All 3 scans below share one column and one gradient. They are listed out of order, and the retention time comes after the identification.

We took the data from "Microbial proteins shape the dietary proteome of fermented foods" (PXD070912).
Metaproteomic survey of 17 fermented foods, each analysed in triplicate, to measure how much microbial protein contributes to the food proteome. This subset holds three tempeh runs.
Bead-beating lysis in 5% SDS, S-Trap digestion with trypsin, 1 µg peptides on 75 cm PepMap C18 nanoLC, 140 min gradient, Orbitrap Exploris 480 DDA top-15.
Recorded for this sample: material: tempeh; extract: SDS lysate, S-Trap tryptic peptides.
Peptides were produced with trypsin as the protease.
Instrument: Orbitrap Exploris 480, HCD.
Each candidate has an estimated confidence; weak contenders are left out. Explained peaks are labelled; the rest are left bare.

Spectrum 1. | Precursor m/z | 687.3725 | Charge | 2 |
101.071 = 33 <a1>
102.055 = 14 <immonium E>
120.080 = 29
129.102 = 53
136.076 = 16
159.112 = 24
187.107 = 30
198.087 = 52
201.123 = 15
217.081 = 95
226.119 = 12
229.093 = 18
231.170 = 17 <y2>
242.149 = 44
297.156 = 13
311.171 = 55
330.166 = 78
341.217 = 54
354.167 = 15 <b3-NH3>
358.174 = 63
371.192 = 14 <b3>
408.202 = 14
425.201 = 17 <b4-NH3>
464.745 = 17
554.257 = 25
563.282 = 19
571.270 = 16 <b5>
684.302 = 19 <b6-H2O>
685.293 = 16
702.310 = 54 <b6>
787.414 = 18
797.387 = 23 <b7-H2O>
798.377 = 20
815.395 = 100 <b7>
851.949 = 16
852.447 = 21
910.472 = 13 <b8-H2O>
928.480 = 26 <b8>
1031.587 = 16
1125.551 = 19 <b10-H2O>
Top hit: QELAEMILQSVL - 99%
Elution time: 123.7 minutes

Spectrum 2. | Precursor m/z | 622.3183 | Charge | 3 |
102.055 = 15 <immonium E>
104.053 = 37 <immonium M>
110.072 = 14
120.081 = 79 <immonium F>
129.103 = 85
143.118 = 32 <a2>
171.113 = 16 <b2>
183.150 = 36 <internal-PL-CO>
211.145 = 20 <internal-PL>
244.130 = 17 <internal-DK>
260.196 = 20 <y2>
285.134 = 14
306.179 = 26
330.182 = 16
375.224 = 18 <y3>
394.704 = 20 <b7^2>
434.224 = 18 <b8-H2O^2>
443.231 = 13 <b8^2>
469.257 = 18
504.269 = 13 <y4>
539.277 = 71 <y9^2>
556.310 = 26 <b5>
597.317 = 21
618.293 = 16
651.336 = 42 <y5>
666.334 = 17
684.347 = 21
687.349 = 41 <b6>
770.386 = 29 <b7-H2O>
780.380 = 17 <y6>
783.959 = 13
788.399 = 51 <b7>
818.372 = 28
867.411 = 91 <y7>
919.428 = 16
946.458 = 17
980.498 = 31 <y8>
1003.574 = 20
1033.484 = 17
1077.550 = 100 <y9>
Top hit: GLKEQMTPLSEFEDKL - 99%
Likely interfering peptide: HFLAQSFNTNEDIAEK/3 at m/z 621.97, with 285.134 (b2); 469.257 (b4); 597.317 (b5); 684.347 (b6); 1033.484 (y9)
Elution time: 81.0 minutes

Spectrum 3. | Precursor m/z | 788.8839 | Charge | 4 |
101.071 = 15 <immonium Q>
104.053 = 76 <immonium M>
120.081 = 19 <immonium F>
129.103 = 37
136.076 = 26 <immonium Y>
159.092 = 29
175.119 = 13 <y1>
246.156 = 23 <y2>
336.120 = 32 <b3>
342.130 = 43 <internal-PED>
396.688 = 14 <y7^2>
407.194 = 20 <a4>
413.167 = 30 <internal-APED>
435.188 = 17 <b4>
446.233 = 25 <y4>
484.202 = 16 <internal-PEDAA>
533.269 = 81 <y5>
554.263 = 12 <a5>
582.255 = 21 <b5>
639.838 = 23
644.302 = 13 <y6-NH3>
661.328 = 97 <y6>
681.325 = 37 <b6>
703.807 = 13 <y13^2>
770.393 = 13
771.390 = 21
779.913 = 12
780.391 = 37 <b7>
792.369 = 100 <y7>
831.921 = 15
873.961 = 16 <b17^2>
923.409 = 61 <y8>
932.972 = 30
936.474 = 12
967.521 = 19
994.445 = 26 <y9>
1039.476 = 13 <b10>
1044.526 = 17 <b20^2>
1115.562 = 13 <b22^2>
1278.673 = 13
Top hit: YGDVFVVSGDLAQKPVAPEDAAMMQSAEAR - 99%
Elution time: 86.5 minutes